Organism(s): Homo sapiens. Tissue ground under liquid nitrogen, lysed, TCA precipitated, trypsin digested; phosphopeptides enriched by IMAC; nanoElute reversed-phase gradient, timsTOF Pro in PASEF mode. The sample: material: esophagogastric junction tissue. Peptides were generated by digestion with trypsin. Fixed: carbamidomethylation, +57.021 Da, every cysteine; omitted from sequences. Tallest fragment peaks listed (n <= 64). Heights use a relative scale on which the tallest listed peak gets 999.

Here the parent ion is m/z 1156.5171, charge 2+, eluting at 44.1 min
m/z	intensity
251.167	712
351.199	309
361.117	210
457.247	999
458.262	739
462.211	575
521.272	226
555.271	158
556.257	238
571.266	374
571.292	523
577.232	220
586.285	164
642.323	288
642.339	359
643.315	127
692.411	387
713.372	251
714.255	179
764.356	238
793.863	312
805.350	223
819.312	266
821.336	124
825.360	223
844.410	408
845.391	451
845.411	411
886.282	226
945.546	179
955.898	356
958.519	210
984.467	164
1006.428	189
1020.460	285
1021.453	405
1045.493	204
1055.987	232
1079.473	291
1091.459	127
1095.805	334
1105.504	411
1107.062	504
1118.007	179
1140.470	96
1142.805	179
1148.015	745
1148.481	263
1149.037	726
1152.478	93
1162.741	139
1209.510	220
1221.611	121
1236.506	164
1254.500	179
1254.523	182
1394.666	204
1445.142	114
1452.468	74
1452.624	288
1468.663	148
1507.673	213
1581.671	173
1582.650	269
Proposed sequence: TTASTLDDDGNYTIMAANPQGR
Estimated confidence: 0.90
Not ruled out: none in contention
PTMs: none
Chemical formula: C94H150N28O38S
Theoretical neutral mass: 2311.0387 Da
Error: -8.2 ppm
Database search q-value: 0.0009
Taxon: Homo sapiens
Measured neutral mass: 2311.020 Da
Residues whose order the peaks leave open: T1-T5, L6-D8, D9-N11, T13-I14, P19-R22
Fragment assignments: 457.247 is y4; 462.211 is b5; 571.292 is y5; 642.339 is y6; 713.372 is y7; 805.350 is b8; 844.410 is y8; 845.411 is y8 iso1; 1091.459 is b11; 1148.015 is prec-NH3++; 1221.611 is y11; 1236.506 is b12-H2O; 1254.523 is b12; 1468.663 is b14; 1507.673 is y14; 1581.671 is b15-H2O; 1582.650 is b15-NH3